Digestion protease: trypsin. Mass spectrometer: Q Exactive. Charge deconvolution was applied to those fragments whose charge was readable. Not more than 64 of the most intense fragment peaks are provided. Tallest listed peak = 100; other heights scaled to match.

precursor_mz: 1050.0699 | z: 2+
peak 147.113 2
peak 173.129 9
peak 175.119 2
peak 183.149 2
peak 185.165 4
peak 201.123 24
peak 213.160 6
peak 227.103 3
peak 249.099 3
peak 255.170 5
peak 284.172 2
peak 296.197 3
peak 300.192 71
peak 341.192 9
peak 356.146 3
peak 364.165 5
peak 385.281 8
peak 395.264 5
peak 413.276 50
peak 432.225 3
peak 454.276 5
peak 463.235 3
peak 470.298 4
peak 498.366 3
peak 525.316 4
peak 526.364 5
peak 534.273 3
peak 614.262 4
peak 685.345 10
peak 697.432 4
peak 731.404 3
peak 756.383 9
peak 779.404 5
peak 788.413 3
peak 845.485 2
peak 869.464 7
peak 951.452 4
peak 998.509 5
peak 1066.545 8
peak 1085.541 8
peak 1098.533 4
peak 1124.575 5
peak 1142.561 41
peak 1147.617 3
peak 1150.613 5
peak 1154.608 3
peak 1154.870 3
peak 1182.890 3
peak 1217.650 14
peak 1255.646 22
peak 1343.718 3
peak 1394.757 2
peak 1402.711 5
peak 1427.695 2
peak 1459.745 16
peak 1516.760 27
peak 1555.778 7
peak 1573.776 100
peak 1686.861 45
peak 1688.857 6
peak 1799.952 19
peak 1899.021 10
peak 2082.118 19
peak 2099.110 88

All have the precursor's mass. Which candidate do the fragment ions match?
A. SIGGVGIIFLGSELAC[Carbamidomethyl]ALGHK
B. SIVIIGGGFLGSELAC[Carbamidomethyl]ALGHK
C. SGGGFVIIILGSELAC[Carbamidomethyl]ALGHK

Answer B: SIVIIGGGFLGSELAC[Carbamidomethyl]ALGHK. Count of matched b and y ions: 16 for A, 23 for B and 13 for C.

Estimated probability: 99%
Ion assignments:
147.113,y1
173.129,a2
185.165,internal IV-CO
201.123,b2
213.160,internal IV
284.172,y2
300.192,b3
341.192,y3
385.281,a4
395.264,b4-H2O
413.276,b4
454.276,y4
498.366,a5
525.316,y5
526.364,b5
534.273,y10-H2O 2+
685.345,y6
756.383,y7
869.464,y8
998.509,y9
1085.541,y10
1142.561,y11
1255.646,y12
1402.711,y13
1459.745,y14
1516.760,y15
1555.778,y16-H2O
1573.776,y16
1686.861,y17
1799.952,y18
1899.021,y19